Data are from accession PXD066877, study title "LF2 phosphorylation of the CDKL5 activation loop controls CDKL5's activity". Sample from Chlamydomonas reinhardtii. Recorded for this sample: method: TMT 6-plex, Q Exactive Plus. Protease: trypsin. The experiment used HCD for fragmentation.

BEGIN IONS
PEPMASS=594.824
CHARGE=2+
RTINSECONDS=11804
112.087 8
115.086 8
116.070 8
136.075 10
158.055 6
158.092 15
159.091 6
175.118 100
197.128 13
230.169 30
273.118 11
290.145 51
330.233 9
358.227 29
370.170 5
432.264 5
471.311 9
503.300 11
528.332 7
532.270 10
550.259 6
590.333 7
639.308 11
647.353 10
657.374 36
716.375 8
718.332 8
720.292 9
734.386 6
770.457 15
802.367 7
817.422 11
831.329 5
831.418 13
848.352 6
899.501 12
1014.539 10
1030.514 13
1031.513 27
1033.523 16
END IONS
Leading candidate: [+229.1629]-QLGELEDR (0.99)
PTMs: a TMT 6/10/11-plex tag on the N-terminus | Formula: C47[13C]4H86N13[15N]O18 | Calculated mass: 1187.6349 Da | Explained intensity: 62% | Backbone bonds with an ion: 7 of 7 | Organism: Chlamydomonas reinhardtii | Residues whose order the peaks leave open: none
Interpreted peaks: 112.087 (immonium R-NH3) | 158.092 (y_1-NH3+) | 175.118 (y_1+) | 230.169 (tag ion) | 273.118 (y_2-NH3+) | 290.145 (y_2+) | 330.233 (a_1+) | 358.227 (b_1+) | 471.311 (b_2+) | 528.332 (b_3+) | 532.270 (y_4+) | 657.374 (b_4+) | 718.332 (y_6+) | 770.457 (b_5+) | 831.418 (y_7+) | 899.501 (b_6+)